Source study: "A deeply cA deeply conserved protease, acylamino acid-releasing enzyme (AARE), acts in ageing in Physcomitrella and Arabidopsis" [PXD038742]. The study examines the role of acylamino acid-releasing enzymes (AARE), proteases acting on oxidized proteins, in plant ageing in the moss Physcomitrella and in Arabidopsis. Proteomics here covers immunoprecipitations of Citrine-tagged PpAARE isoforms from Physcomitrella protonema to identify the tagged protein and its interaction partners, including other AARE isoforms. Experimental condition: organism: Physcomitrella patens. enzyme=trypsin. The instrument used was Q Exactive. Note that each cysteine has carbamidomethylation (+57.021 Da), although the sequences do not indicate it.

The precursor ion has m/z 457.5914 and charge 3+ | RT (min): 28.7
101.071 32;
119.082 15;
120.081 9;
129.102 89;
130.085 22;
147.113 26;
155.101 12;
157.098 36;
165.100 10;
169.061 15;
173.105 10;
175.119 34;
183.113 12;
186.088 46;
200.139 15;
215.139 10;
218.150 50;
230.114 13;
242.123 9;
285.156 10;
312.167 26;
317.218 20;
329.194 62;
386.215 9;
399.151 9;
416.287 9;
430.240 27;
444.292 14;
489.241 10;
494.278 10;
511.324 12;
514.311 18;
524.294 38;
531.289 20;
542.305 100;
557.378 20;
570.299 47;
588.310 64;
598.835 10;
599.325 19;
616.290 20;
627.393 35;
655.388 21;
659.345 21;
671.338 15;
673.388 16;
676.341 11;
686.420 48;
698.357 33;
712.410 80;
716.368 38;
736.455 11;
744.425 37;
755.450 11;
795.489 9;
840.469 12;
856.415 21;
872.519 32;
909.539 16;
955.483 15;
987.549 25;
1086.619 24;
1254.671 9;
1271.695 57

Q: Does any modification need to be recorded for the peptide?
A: No reportable modification.

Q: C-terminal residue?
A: Lysine, i.e. K.

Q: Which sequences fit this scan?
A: VGQVDKAEQVVAK, probability 99%

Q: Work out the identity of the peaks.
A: 101.071 is immonium Q, 129.102 is a2, 130.085 is y1-NH3, 147.113 is y1, 157.098 is b2, 200.139 is y2-H2O, 218.150 is y2, 285.156 is b3, 317.218 is y3, 416.287 is y4, 494.278 is y9++, 598.835 is y11-H2O++, 599.325 is y11-NH3++, 673.388 is y6, 744.425 is y7, 872.519 is y8, 955.483 is b9, 987.549 is y9, 1086.619 is y10, 1254.671 is y12-NH3, 1271.695 is y12